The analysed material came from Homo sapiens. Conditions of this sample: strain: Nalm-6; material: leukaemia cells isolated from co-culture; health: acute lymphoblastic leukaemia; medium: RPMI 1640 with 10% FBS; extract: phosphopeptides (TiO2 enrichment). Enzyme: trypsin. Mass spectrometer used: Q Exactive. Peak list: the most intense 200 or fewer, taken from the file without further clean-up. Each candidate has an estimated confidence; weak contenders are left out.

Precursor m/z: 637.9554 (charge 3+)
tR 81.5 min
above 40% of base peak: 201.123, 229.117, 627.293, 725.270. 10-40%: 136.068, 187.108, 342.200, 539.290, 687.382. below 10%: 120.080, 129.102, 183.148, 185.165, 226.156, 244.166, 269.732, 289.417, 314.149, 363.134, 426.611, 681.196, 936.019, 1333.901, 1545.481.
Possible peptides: {"DLLVSSGSNNSLPC(+57.02)GS(+79.97)PK": "about even, 60%"}
Precursor neutral mass: 1910.844 Da
Fragment matches: 244.166 (y2 +PK); 725.270 (y6); 363.134 (y6^2); 229.117 (b2 +DL); 342.200 (b3 +L); 129.102 (y1-H2O); 226.156 (y2-H2O); 627.293 (y6-H3PO4); 314.149 (y6-H3PO4^2); 201.123 (a2); 187.108 (VS internal)